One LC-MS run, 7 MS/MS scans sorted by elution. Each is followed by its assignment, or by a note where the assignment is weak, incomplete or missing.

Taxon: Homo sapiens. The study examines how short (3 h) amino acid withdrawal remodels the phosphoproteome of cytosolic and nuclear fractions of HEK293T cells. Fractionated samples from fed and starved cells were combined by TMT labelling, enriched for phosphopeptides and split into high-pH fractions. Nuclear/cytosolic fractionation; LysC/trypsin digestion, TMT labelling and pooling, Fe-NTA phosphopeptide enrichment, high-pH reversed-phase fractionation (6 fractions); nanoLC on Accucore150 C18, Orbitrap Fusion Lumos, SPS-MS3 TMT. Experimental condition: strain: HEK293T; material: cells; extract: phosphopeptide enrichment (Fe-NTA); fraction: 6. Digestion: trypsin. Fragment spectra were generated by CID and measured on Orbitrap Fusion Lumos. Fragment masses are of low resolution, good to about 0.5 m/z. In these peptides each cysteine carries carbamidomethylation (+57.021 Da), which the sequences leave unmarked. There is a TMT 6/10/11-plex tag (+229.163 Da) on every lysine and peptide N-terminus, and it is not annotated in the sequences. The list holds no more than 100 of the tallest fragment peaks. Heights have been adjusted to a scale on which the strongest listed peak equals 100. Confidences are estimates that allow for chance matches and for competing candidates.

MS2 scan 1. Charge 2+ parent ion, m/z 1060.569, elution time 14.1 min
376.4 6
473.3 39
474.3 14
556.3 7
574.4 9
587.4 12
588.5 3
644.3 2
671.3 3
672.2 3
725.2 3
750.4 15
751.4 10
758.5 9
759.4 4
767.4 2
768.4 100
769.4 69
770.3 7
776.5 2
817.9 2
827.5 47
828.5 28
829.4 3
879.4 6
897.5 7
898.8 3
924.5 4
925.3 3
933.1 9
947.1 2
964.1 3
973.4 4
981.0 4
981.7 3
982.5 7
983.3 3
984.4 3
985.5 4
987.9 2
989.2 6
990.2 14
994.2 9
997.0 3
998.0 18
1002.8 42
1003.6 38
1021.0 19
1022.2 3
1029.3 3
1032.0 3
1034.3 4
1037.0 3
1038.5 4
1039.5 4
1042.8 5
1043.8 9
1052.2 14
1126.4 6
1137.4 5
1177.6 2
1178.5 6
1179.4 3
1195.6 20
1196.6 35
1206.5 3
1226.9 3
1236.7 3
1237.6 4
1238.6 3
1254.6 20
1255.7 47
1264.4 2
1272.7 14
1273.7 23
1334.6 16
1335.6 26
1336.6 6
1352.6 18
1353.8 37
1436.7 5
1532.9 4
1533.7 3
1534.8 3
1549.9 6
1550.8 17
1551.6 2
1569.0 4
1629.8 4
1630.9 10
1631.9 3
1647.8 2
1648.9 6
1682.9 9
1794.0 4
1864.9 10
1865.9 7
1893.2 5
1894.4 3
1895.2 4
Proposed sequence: KGNS(ph)PNSEPPTPK, probability 0.98
Share of listed intensity explained: 42%
Protein: Protein PRRC2A (PRRC2A, P48634)
What each peak is: y2 at 473.3 | y2 13C at 474.3 | y3-H2O at 556.3 | y3 at 574.4 | b1 at 587.4 | b1 13C at 588.5 | b2 at 644.3 | y4 at 671.3 | y5-H2O at 750.4 | b3 at 758.5 | b3 13C at 759.4 | y12++ at 767.4 | y5 at 768.4 | b4-H3PO4 at 827.5 | b4-H3PO4 13C at 828.5 | y6-H2O at 879.4 | b5-H3PO4 at 924.5 | b6-H3PO4 at 1038.5 | y9-H2O at 1177.6 | y9-NH3 at 1178.5 | y9-NH3 13C at 1179.4 | y9 at 1195.6 | b7-NH3 at 1206.5 | b8-H3PO4 at 1254.6 | b8-H2O at 1334.6 | b8-NH3 at 1335.6 | b8-NH3 13C at 1336.6 | b8 at 1352.6 | b11-H3PO4 at 1549.9 | b11-H2O at 1629.8 | b11-NH3 at 1630.9 | b11-NH3 13C at 1631.9 | b11 at 1647.8

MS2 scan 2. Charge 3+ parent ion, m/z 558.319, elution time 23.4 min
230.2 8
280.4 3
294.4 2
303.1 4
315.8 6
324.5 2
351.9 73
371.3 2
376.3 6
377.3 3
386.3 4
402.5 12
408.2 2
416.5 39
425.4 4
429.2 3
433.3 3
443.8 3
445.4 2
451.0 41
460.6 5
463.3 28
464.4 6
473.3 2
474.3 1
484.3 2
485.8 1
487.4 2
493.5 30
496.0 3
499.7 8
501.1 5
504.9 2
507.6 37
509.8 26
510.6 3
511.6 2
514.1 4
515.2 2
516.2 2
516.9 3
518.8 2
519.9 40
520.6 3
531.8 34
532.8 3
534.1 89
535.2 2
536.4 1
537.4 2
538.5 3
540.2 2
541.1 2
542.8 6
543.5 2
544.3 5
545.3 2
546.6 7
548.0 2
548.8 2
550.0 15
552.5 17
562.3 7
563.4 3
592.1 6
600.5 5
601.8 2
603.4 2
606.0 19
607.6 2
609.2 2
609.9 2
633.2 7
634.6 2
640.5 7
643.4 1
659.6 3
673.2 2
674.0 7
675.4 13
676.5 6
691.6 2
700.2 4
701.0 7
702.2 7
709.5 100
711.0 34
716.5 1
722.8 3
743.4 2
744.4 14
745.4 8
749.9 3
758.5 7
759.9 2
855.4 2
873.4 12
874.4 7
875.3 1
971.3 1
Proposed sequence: KDES(ph)LVSK, probability 0.99
Share of listed intensity explained: 36%
Protein: Nucleoporin NUP35 (NUP35, Q8NFH5)
What each peak is: b2++ at 351.9 | y1 at 376.3 | b3++ at 416.5 | b4-H3PO4++ at 451.0 | y2 at 463.3 | y2 13C at 464.4 | b4++ at 499.7 | b5-H3PO4++ at 507.6 | precursor-H2O+++ at 552.5 | y3 at 562.3 | b7-H3PO4++ at 600.5 | b6++ at 606.0 | y4 at 675.4 | y4 13C at 676.5 | y5-H3PO4 at 744.4 | y5-H3PO4 13C at 745.4 | y6-H3PO4 at 873.4 | y6-H3PO4 13C at 874.4

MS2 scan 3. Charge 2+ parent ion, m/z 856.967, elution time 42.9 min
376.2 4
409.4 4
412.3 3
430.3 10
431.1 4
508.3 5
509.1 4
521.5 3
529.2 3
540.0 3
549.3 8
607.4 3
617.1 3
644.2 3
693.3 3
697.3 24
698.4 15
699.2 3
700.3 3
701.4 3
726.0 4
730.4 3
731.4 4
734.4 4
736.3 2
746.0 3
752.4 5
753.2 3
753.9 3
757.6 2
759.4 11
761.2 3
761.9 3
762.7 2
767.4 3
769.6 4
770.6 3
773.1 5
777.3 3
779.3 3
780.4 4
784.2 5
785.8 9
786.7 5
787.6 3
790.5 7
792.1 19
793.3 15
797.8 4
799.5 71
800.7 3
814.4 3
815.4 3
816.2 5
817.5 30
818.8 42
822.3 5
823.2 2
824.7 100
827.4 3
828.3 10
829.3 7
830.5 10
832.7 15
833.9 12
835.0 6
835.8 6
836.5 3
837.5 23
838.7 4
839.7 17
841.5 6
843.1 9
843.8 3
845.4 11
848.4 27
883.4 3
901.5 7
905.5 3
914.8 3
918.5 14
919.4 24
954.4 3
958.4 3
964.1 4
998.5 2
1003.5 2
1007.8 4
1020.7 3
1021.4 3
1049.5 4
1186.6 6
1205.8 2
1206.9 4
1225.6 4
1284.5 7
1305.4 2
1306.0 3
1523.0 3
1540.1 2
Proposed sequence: TVPST(ph)PTLVVPHR, probability 0.50; alternatively TVPS(ph)TPTLVVPHR, probability 0.25; alternatively TVPSTPT(ph)LVVPHR, probability 0.05; alternatively something else, probability 0.20
Protein: Nucleoprotein TPR (TPR, P12270)
What each peak is (top candidate): y3 at 409.4 | b2-H2O at 412.3 | b2 at 430.3 | y4 at 508.3 | y5 at 607.4 | b5-H3PO4 at 697.3 | a5 at 767.4 | y8 at 918.5 | y10 at 1186.6 | b10-H3PO4 at 1206.9

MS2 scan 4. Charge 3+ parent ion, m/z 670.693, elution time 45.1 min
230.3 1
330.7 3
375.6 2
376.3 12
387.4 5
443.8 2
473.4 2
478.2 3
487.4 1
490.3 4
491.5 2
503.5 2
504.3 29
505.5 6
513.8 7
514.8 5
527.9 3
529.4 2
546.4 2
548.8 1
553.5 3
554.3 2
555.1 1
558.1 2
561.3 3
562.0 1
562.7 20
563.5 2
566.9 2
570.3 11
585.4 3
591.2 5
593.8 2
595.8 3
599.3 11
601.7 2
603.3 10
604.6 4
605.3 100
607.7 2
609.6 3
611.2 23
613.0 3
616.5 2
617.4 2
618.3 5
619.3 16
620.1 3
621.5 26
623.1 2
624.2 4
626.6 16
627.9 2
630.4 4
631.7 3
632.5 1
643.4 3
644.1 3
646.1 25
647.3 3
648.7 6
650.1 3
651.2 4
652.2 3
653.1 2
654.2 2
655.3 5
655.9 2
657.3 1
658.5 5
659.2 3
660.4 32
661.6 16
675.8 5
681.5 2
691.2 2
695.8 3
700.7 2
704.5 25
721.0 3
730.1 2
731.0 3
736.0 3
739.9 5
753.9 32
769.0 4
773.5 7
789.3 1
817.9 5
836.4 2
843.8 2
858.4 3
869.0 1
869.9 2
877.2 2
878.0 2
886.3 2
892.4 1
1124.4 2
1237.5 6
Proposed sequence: TSQENS(ph)PALLGVQK, probability 0.98
Share of listed intensity explained: 43%
Protein: Ankyrin repeat and KH domain-containing protein 1 (ANKHD1, Q8IWZ3)
What each peak is: y1 at 376.3 | b7-H3PO4++ at 478.2 | y2 at 504.3 | y2 13C at 505.5 | b8-H3PO4++ at 513.8 | b8++ at 562.7 | b9-H3PO4++ at 570.3 | y3-H2O at 585.4 | y3 at 603.3 | y9++ at 611.2 | b9++ at 619.3 | b10-H3PO4++ at 626.6 | y4 at 660.4 | b10++ at 675.8 | b11++ at 704.5 | b12++ at 753.9 | b13-H3PO4++ at 769.0 | y5 at 773.5 | b13++ at 817.9 | b6-H3PO4 at 858.4 | b9 at 1237.5

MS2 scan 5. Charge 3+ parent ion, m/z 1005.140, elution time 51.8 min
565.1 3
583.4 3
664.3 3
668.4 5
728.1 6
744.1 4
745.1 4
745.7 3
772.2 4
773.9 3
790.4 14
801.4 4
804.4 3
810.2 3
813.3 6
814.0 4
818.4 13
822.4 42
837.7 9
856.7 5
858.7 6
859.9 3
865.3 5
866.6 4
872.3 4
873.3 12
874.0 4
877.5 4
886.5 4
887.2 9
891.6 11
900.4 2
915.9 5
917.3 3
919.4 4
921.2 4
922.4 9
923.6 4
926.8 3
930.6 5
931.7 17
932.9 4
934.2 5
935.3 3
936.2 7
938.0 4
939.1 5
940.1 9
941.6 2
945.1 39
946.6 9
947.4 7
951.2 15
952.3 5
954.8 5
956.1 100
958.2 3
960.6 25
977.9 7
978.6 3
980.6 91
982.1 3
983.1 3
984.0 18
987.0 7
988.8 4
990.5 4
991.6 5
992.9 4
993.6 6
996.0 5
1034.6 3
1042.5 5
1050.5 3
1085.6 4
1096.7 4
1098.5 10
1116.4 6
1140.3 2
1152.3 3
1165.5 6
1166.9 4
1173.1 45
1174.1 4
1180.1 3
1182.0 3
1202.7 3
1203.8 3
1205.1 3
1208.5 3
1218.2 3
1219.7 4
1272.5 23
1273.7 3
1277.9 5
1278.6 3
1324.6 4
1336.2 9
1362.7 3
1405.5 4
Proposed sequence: LPNTYPNSSS(ph)PGPGGLGGSVHYATM(ox)AR, probability 0.90; alternatively LPNTYPNSS(ph)SPGPGGLGGSVHYATM(ox)AR, probability 0.05
Share of listed intensity explained: 17%
Protein: Dedicator of cytokinesis protein 7 (DOCK7, Q96N67)
What each peak is (top candidate): a5 at 790.4 | b5 at 818.4 | y17++ at 822.4 | y8-H2O at 946.6 | y20-H2O++ at 984.0 | y22++ or b8-H2O at 1098.5 | y11 at 1165.5 | b10-H3PO4 at 1272.5 | y26++ at 1336.2

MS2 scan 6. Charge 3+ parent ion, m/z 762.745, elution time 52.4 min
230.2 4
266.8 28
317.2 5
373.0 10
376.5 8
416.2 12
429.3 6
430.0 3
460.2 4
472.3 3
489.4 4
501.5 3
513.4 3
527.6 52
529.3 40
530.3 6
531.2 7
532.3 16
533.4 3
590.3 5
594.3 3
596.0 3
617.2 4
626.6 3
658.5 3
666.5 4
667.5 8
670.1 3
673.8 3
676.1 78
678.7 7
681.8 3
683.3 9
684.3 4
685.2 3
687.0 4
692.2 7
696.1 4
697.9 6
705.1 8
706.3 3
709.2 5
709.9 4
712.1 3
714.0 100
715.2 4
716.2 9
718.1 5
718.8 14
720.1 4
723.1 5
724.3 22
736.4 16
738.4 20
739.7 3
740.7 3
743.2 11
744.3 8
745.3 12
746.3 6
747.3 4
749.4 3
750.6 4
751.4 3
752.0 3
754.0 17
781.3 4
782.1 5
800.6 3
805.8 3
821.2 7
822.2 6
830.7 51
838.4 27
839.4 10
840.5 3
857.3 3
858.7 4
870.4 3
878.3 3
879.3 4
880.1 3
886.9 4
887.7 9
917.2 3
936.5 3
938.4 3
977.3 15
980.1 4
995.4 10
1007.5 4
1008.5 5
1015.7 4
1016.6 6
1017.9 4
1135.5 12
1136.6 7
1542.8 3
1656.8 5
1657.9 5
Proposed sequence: SVLPPDGNGS(ph)PVLPDKR, probability 0.99
Share of listed intensity explained: 42%
Protein: ADP-ribosylation factor-like protein 6-interacting protein 6 (ARL6IP6, Q8N6S5)
What each peak is: y2++ at 266.8 | b1 at 317.2 | y4++ at 373.0 | b2 at 416.2 | y7++ at 527.6 | b3 at 529.3 | b3 13C at 530.3 | y2 at 532.3 | y2 13C at 533.4 | y9-H3PO4++ at 590.3 | y11-H3PO4++ at 676.1 | y11-H2O++ or y11-NH3++ at 716.2 | y13++ at 830.7 | b6 at 838.4 | b6 13C at 839.4 | b16-H3PO4++ at 1007.5 | b10-H3PO4 at 1135.5 | b10-H3PO4 13C at 1136.6 | b13 at 1542.8 | b15-H3PO4 at 1656.8 | b15-H3PO4 13C at 1657.9

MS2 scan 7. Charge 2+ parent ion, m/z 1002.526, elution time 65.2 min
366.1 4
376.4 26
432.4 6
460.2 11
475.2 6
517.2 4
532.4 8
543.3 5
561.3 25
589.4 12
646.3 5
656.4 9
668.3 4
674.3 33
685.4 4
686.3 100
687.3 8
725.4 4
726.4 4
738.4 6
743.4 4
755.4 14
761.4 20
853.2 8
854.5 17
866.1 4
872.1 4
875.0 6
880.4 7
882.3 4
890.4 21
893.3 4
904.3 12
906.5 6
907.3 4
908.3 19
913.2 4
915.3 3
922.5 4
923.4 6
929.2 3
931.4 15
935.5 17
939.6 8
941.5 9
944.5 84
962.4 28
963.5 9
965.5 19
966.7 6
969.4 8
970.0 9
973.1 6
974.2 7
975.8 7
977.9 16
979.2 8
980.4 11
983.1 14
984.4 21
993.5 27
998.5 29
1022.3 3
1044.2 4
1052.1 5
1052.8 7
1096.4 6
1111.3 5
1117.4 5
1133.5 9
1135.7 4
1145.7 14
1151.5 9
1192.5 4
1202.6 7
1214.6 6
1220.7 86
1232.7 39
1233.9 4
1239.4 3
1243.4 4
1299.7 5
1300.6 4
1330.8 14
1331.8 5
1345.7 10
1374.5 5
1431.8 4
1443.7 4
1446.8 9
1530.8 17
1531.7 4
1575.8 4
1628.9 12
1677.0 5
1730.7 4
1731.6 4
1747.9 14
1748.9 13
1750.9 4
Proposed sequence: TETISFGSVS(ph)PGGVK, probability 0.99
Share of listed intensity explained: 56%
Protein: Band 4.1-like protein 3 (EPB41L3, Q9Y2J2)
What each peak is: y1 at 376.4 | b2 at 460.2 | y2 at 475.2 | y3 at 532.4 | b3-H2O at 543.3 | b3 at 561.3 | y4 at 589.4 | a4 at 646.3 | b4-H2O at 656.4 | y5-H2O at 668.3 | b4 at 674.3 | y5 at 686.3 | y5 13C at 687.3 | b5-H2O at 743.4 | y6-H3PO4 at 755.4 | b5 at 761.4 | y7-H3PO4 at 854.5 | a6 at 880.4 | b6-H2O at 890.4 | b6 at 908.3 | y8-H3PO4 at 941.5 | b7 at 965.5 | precursor-H2O++ at 993.5 | y9-H3PO4 at 998.5 | b9-H2O at 1133.5 | y10-H3PO4 at 1145.7 | b9 at 1151.5 | b10-H3PO4 at 1220.7 | y11-H3PO4 at 1232.7 | y11-H3PO4 13C at 1233.9 | y12-H3PO4 at 1345.7 | b13-H3PO4 at 1431.8 | y12 at 1443.7 | y13-H3PO4 at 1446.8 | b14-H3PO4 at 1530.8 | b14-H3PO4 13C at 1531.7 | y14-H3PO4 at 1575.8 | b14 at 1628.9